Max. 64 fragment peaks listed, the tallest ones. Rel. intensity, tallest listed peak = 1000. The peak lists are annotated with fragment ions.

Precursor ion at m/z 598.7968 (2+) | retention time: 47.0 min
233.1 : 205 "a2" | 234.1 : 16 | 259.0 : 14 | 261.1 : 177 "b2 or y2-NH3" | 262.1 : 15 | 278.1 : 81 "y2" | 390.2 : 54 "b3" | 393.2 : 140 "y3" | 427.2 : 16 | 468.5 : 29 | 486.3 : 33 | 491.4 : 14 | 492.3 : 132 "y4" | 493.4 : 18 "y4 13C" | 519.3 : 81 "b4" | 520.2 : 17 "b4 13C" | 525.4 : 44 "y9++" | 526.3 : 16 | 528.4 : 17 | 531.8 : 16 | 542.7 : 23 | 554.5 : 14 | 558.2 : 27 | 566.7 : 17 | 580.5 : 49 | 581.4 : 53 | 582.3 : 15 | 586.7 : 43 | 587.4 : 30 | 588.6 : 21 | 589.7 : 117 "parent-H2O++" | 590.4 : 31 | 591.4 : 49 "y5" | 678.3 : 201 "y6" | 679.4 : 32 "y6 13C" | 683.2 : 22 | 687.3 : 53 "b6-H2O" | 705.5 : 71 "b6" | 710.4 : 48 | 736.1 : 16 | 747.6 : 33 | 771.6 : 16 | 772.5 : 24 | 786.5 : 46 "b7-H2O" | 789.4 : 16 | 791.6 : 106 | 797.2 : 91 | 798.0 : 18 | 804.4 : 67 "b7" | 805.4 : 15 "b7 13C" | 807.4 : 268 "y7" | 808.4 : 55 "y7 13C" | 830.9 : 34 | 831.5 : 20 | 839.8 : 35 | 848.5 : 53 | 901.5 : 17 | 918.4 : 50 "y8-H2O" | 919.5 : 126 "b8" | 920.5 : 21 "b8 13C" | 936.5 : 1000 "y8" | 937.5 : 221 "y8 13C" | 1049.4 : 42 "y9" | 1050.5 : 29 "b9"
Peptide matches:
1) FLEESVVDMK (firm)
Modified residues: none; Formula: C53H85N11O18S; Calculated monoisotopic mass: 1195.5795 Da; Explained intensity: 76%; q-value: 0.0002; Measured neutral mass: 1195.579 Da

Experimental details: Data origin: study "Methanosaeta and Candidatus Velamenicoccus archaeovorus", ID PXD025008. The sample: run type: fraction series; organism: Methanosaeta and Candidatus Velamenicoccus archaeovorus (enrichment culture); material: cells; medium: methanogenic medium with limonene as carbon source; extract: 10 000 S pellet (10kS cells); fraction: gel slice 02. Proteins were digested with trypsin. Instrument: LTQ Orbitrap Velos (fragmentation by CID). Expect fragment mass errors of up to 0.5 m/z.